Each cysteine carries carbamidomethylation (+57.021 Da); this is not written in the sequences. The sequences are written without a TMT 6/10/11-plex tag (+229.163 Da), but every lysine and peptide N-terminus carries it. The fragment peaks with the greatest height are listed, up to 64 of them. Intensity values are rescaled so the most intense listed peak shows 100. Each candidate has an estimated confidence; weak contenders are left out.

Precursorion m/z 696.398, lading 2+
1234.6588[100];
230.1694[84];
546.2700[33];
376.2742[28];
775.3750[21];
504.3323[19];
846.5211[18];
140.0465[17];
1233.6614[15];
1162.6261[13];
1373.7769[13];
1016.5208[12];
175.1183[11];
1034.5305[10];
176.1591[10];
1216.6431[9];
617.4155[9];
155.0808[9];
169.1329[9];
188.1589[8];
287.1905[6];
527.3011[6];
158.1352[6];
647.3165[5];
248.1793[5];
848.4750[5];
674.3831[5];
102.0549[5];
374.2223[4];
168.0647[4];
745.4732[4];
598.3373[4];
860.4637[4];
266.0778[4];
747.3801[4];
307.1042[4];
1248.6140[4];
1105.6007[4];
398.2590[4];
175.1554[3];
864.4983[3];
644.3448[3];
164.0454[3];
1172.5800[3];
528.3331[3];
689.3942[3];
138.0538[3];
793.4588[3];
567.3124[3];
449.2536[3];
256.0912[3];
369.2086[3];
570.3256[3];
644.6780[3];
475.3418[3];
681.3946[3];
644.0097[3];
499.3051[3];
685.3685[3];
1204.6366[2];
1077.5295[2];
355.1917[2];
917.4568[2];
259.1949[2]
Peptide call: GSGDTQIQK
Est. probability: 0.99
Mods: only the fixed ones | Elemental formula: C53[13C]8H104N14[15N]2O20 | Monoisotopic mass: 1390.7822 Da | Cleavages seen: 7 of 8 | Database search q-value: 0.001 | From protein: Titin-like (NEMVEDRAFT_v1g198679, A7RL36) | Residues: 18-26
Peak assignments:
whole tag 230.17
b4 546.27
y1 376.27
b6 775.38
y2 504.33
y5 846.52
b8 1016.52
y3 617.42
b1 287.19
b5 647.32
b2 374.22
y4 745.47
a6 747.38
y8 1105.60
a1 259.19

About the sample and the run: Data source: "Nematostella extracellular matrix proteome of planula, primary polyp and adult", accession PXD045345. The specimen is from Nematostella vectensis. Sample conditions: material: decellularized mesoglea (extracellular matrix). Peptides were generated by digestion with trypsin. Instrument | Q Exactive.